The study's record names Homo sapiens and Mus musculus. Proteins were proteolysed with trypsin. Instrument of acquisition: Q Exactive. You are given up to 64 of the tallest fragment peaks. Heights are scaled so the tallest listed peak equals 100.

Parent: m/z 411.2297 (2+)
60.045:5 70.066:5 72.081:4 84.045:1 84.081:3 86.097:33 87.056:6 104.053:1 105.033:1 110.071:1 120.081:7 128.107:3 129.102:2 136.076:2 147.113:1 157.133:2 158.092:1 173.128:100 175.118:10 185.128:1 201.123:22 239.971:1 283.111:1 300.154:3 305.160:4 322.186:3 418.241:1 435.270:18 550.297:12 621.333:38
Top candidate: SLADLFR, very high, 99%
PTMs: none
Precursor mass error: +0.7 ppm
Explained intensity: 89%
Cleavages seen: 5 of 6
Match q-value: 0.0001
Precursor neutral mass: 820.445 Da
Stretches of unproven order: S1-L2
Annotated peaks: a2 (173.128) | y5 (621.333) | immonium L/I (86.097) | b2 (201.123) | y3 (435.270) | y4 (550.297) | y1 (175.118) | immonium F (120.081) | a1 (60.045) | y2-NH3 (305.160) | y2 (322.186) | int. LAD (300.154) | int. LA-CO (157.133) | int. LA (185.128) | y1-NH3 (158.092) | y3-NH3 (418.241)